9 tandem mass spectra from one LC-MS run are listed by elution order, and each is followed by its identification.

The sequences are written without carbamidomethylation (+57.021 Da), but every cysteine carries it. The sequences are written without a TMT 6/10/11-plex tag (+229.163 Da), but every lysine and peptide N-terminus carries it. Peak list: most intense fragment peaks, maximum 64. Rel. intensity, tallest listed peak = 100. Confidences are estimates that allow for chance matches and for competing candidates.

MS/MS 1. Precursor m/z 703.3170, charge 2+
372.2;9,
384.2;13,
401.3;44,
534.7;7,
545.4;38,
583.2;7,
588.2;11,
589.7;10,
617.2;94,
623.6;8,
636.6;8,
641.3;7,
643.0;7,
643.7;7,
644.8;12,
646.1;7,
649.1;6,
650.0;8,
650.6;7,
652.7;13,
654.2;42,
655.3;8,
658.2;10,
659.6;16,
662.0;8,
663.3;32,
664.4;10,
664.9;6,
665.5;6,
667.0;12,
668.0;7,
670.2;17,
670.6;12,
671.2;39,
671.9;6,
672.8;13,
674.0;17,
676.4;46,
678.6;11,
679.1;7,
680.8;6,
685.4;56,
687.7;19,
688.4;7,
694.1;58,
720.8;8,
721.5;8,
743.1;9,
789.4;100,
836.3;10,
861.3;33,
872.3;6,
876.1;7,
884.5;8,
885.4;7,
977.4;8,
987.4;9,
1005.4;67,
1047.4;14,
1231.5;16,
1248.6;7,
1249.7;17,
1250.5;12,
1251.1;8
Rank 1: EADEDSEPER
Conf.: 0.99
Mass error: -0.9 ppm
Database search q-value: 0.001
Measured neutral mass: 1404.619 Da
Fragment assignments: 384.2 = y3-NH3 | 401.3 = y3 | 545.4 = b3 | 617.2 = y5 | 694.1 = precursor-H2O++ | 789.4 = b5 | 861.3 = y7 | 977.4 = a7 | 987.4 = b7-H2O | 1005.4 = b7 | 1047.4 = y9 | 1231.5 = b9

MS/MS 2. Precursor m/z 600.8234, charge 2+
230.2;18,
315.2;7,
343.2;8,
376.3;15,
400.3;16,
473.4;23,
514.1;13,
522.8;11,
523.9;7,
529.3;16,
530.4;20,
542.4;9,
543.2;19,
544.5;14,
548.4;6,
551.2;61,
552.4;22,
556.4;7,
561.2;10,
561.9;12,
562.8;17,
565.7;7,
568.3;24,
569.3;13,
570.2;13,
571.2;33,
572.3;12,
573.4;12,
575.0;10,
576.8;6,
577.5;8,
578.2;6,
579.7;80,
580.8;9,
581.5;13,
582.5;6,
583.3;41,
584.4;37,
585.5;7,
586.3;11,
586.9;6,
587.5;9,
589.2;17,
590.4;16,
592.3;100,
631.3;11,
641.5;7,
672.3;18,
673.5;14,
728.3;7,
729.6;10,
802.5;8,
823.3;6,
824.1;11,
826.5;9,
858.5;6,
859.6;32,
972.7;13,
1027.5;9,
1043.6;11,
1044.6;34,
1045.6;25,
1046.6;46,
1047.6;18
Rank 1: ALEEADAPR
Conf.: 0.85
Mass error: -2.2 ppm
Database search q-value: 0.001
Measured neutral mass: 1199.632 Da
Fragment assignments: 343.2 = y3 | 529.3 = y5 | 543.2 = b3 | 672.3 = b4 | 858.5 = b6

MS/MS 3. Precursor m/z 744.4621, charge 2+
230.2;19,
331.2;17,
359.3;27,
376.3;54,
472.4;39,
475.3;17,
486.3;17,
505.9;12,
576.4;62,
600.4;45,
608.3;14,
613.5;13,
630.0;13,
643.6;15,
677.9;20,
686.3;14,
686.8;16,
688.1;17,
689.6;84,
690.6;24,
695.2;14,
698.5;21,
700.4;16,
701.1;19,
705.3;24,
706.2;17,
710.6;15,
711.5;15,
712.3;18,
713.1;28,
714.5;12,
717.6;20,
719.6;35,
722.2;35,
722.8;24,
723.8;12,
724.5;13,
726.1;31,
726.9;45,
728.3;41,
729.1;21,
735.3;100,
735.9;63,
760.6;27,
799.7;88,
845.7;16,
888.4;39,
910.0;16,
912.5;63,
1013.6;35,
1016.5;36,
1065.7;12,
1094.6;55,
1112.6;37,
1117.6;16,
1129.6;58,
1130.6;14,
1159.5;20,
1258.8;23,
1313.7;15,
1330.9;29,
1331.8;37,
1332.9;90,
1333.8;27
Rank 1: ELQQALTVK
Conf.: 0.99
Mass error: -1.9 ppm
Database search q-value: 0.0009
Measured neutral mass: 1486.910 Da
Fragment assignments: 331.2 = a1 | 359.3 = b1 or y1-NH3 | 376.3 = y1 | 472.4 = b2 | 475.3 = y2 | 576.4 = y3 | 600.4 = b3 | 689.6 = y4 | 690.6 = y4 M+1 | 728.3 = b4 | 735.3 = precursor-H2O++ | 760.6 = y5 | 888.4 = y6 | 912.5 = b6 | 1013.6 = b7 | 1016.5 = y7 | 1094.6 = b8-H2O | 1112.6 = b8 | 1129.6 = y8 | 1130.6 = y8 M+1

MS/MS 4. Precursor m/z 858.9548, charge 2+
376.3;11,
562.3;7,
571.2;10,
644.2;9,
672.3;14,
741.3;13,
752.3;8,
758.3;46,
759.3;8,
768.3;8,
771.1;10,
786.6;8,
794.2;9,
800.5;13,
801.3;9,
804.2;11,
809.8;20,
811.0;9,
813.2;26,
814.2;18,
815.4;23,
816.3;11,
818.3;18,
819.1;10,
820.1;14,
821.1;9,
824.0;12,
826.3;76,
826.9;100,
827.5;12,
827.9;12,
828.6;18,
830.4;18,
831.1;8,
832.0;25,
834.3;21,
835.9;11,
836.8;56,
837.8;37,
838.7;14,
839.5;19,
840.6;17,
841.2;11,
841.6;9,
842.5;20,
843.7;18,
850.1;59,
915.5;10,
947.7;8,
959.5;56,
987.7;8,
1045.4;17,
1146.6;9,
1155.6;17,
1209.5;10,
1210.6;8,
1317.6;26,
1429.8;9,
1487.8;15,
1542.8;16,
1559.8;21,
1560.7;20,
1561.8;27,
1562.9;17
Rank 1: GLGNTWTPVCNIR
Conf.: 0.99
Mass error: -1.7 ppm
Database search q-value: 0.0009
Measured neutral mass: 1715.895 Da
Fragment assignments: 562.3 = y4 | 571.2 = b4 | 644.2 = y5-NH3 or a5 | 672.3 = b5 | 741.3 = y6-NH3 | 758.3 = y6 | 759.3 = y6 M+1 | 850.1 = precursor-H2O++ | 959.5 = b7 | 1045.4 = y8 | 1146.6 = y9 | 1155.6 = b9 | 1317.6 = y11 | 1429.8 = b11 | 1542.8 = b12

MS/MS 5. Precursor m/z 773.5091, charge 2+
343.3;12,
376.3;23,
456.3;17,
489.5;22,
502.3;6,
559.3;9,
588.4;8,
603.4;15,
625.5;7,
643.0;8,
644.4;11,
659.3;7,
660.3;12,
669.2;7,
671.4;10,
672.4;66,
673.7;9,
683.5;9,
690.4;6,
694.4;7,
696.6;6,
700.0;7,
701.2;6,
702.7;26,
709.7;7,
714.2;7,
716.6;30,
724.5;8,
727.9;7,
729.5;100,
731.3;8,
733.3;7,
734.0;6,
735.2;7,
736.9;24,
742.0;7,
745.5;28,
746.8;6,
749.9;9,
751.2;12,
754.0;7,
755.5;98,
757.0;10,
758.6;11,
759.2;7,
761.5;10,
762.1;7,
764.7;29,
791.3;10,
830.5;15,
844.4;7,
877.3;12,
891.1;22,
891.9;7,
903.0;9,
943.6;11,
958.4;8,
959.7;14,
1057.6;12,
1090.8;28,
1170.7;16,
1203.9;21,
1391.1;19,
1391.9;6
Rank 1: LIFLQNVIK
Conf.: 0.99
Mass error: -1.5 ppm
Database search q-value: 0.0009
Measured neutral mass: 1545.004 Da
Fragment assignments: 343.3 = b1 | 376.3 = y1 | 456.3 = b2 | 489.5 = y2 | 588.4 = y3 | 603.4 = b3 | 702.7 = y4 | 716.6 = b4 | 764.7 = precursor-H2O++ | 830.5 = y5 | 844.4 = b5 | 943.6 = y6 | 958.4 = b6 | 1057.6 = b7 | 1090.8 = y7 | 1170.7 = b8 | 1203.9 = y8

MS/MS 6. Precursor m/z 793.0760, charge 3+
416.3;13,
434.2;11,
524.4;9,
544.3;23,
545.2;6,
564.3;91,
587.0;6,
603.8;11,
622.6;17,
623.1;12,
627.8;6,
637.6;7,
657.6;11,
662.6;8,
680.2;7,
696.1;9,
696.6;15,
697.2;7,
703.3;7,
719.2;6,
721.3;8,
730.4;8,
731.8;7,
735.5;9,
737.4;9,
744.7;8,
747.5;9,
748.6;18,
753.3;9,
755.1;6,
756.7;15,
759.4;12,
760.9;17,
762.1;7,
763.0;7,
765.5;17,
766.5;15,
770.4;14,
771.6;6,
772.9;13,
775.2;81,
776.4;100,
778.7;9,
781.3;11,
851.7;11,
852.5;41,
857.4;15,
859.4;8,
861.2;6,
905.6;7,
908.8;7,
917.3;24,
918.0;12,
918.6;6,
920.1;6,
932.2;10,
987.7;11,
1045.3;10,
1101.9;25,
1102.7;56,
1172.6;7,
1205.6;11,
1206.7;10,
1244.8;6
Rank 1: AGGPNLDMGYWESLLQQLR
Conf.: 0.90
Mass error: -1.6 ppm
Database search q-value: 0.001
Measured neutral mass: 2376.206 Da
Fragment assignments: 416.3 = y3 | 544.3 = y4 | 545.2 = y4 M+1 | 587.0 = y9++ | 603.8 = b10++ | 657.6 = y5 | 696.6 = b11++ | 760.9 = b12++ | 770.4 = y6 | 771.6 = y6 M+1 | 857.4 = y7 | 861.2 = b14++ | 1172.6 = y9 | 1205.6 = b10 | 1206.7 = b10 M+1

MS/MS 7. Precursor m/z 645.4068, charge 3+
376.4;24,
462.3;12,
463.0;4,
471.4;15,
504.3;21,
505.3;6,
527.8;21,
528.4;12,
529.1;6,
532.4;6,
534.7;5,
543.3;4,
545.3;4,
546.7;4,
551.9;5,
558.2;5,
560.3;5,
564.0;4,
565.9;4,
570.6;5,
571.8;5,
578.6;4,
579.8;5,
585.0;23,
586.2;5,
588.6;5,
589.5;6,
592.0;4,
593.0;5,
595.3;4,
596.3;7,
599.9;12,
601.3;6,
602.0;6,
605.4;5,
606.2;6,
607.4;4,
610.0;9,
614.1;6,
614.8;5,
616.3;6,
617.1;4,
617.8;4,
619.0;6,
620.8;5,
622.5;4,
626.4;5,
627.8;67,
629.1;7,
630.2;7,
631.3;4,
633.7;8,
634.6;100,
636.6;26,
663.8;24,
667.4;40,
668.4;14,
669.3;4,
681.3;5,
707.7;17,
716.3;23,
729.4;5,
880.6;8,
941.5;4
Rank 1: ALSLLTLLNVYQK
Conf.: 0.90
Mass error: -1.7 ppm
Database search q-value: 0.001
Measured neutral mass: 1933.199 Da
Fragment assignments: 376.4 = y1 | 462.3 = b7-H2O++ | 471.4 = b7++ | 504.3 = y2 | 505.3 = y2 M+1 | 527.8 = b8++ | 585.0 = b9++ | 634.6 = b10++ | 667.4 = y3 | 668.4 = y3 M+1 | 716.3 = b11++ | 880.6 = y5

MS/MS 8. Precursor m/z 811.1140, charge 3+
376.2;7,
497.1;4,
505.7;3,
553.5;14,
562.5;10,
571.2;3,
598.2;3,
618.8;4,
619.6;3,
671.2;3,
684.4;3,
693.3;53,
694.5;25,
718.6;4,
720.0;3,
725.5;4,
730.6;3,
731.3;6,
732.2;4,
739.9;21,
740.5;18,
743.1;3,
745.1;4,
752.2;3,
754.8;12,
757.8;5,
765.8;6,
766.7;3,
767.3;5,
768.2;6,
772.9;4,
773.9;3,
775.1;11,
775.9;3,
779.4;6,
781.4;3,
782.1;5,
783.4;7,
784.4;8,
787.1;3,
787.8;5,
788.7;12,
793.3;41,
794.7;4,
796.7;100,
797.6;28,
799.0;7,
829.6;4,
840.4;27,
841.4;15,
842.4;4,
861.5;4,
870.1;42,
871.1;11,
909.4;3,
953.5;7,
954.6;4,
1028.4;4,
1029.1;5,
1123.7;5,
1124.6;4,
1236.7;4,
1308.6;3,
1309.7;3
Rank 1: VNQPLQTILNQLFPGYGSGR
Conf.: 0.90
Mass error: -0.8 ppm
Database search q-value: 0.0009
Measured neutral mass: 2430.320 Da
Fragment assignments: 376.2 = y4 | 562.5 = b8++ | 571.2 = b3 | 598.2 = y11++ | 693.3 = y7 | 739.9 = b11++ | 781.4 = b5 | 796.7 = b12++ | 840.4 = y8 | 841.4 = y8 M+1 | 870.1 = b13++ | 953.5 = y9 | 954.6 = y9 M+1 | 1123.7 = b8 | 1124.6 = b8 M+1 | 1236.7 = b9 | 1308.6 = y12

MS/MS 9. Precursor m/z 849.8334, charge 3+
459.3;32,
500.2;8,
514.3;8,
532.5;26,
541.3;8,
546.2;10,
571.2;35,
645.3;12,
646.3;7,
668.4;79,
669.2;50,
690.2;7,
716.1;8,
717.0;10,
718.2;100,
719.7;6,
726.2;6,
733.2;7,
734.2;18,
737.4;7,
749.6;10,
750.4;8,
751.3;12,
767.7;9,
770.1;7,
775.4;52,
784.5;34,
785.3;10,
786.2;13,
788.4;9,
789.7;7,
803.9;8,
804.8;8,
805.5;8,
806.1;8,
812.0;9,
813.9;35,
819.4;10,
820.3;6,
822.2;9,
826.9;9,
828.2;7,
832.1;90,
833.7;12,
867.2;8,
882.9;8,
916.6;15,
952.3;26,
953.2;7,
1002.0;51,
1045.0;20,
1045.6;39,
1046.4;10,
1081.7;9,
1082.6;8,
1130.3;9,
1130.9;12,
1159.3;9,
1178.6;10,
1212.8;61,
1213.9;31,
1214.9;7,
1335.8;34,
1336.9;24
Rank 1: ALLGSIPSLMPPGLLAAAVSGLGGR
Conf.: 0.90
Mass error: -1.5 ppm
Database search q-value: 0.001
Measured neutral mass: 2546.478 Da
Fragment assignments: 459.3 = y5 | 546.2 = y6 | 571.2 = y13++ | 645.3 = y7 | 646.3 = y7 M+1 | 668.4 = y15++ | 734.2 = y16++ | 784.5 = b6 | 882.9 = y19++ | 916.6 = b17++ | 952.3 = b18++ | 1002.0 = b19++ | 1045.0 = b20++ | 1081.7 = b9 | 1130.3 = b22++ | 1212.8 = b10 | 1213.9 = b10 M+1 | 1335.8 = y15 | 1336.9 = y15 M+1

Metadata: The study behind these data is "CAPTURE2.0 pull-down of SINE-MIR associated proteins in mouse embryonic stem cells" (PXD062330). Source species: Mus musculus. The study asks which proteins associate with MIR (a SINE transposable element family) in mouse embryonic stem cells. Cell lines expressing biotinylated dCas9 with MIR-targeting sgRNAs were used for CAPTURE2.0 biotin pull-down, and the captured proteins were quantified by TMT-labelled mass spectrometry, with the conditions multiplexed in one run. Sample details: strain: embryonic stem cells; material: cells; extract: CAPTURE2.0 biotin pull-down (biotinylated dCas9 with MIR-targeting sgRNAs). Peptides were generated by digestion with trypsin. For these measurements the instrument was Orbitrap Eclipse and fragmentation was done by CID. Fragment m/z values are accurate only to about 0.5.